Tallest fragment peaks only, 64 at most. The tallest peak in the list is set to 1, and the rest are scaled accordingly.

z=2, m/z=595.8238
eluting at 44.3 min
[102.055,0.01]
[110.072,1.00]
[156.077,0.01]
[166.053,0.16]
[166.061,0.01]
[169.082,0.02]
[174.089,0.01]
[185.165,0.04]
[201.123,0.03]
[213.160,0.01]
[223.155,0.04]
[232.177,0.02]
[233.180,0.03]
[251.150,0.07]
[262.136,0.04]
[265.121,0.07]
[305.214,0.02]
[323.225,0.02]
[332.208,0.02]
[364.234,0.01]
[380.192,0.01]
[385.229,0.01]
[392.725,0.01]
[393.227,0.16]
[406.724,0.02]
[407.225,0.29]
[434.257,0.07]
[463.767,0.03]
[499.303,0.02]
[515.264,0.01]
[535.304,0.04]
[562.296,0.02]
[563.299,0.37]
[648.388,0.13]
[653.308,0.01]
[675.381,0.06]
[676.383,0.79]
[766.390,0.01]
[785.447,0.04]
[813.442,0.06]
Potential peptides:
#1 [+304.2071]-EELM[+15.9949]LVH, leaning
Interpreted peaks:
| m/z | ion |
|---|---|
| 102.055 | Imm-E |
| 110.072 | Imm-H |
| 156.077 | y1 |
| 185.165 | int. LV-CO |
| 213.160 | int. LV |
| 305.214 | cleaved tag |
| 434.257 | b1 |
| 515.264 | y4 |
| 535.304 | a2 |
| 563.299 | b2 |
| 648.388 | a3 |
| 676.383 | b3 |

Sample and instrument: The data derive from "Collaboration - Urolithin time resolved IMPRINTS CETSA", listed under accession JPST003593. Taxonomy: Homo sapiens. Digest: trypsin. These are HCD spectra acquired on Q Exactive.